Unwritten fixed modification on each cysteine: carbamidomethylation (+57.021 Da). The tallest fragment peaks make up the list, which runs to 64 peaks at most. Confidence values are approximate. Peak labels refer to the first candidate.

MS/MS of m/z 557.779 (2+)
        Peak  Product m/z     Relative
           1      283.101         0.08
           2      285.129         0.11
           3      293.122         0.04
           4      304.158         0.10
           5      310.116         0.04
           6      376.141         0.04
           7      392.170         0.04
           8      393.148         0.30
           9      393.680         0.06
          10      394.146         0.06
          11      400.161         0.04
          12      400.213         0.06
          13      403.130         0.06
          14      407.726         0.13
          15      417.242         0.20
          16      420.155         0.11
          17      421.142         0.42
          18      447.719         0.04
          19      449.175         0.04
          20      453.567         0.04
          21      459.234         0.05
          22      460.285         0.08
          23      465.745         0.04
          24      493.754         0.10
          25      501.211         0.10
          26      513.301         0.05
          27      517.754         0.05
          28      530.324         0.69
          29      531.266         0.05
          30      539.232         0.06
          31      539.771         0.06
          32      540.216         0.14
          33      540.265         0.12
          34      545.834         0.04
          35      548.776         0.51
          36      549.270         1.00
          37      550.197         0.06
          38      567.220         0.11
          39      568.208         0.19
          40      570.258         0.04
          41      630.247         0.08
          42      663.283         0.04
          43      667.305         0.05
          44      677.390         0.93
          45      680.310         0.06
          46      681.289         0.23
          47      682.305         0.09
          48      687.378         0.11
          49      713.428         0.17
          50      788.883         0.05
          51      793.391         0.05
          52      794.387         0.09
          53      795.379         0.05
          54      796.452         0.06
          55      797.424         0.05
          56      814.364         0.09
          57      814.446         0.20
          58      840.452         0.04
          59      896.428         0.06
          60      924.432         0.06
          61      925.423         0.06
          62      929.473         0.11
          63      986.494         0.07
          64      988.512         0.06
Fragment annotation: 304.158 is y2, 417.242 is y3, 530.324 is y4, 677.390 is y5, 814.446 is y6, 407.726 is y6^2, 929.473 is y7, 986.494 is y8, 493.754 is y8^2, 293.122 is b5^2, 400.213 is y3-NH3, 513.301 is y4-NH3, 797.424 is y6-NH3, 283.101 is b3-H2O, 420.155 is b4-H2O, 421.142 is b4-NH3, 567.220 is b5-H2O, 568.208 is b5-NH3, 680.310 is b6-H2O, 681.289 is b6-NH3, 793.391 is b7-H2O, 548.776 is precursor-H2O^2, 549.270 is precursor-NH3^2, 285.129 is int(HF)
Rank 1: QGDHFLLER, probability 99%
Explained intensity: 66%
Cleavages seen: 7 of 8
Precursor neutral mass: 1113.543 Da
Residues whose order the peaks leave open: E8-R9

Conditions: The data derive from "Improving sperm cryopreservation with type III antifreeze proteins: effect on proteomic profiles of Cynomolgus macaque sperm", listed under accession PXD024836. Sample conditions: organism: Macaca fascicularis; material: sperm. Enzyme: trypsin. Which instrument? timsTOF Pro.